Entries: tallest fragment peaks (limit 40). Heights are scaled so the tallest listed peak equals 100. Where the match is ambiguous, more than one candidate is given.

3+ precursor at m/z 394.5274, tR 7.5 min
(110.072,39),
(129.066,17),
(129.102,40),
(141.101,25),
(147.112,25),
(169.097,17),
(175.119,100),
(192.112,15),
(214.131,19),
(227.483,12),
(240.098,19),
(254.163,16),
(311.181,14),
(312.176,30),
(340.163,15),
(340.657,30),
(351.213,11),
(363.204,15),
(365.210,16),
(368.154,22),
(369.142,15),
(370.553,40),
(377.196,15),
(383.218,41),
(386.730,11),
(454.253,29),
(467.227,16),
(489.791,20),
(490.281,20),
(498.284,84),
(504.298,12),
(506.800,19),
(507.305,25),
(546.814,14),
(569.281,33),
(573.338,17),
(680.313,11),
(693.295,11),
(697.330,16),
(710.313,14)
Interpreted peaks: 175.119 y1 +R, 312.176 y2 +H, 383.218 y3 +A, 192.112 y3++, 454.253 y4 +A, 569.281 y5 +D, 697.330 y6 +Q, 680.313 y6-NH3, 340.163 y6-H2O++, 340.657 y6-NH3++, 240.098 b2-NH3, 368.154 b3-H2O, 369.142 b3-NH3, 467.227 b4-H2O, 710.313 b6-H2O, 110.072 immonium H
Putative peptide: QQEVQDAAHR
Match probability: 99%
PTMs: none; Molecular formula: C47H76N18O18; Share of listed intensity explained: 46%; Species: Bos taurus

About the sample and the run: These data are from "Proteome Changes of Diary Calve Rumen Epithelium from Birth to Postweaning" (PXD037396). The sample material stems from Bos taurus. Recorded for this sample: strain: Holstein; material: rumen epithelium. The peptides come from proteins digested with trypsin. Run on Q Exactive HF, fragmented with HCD.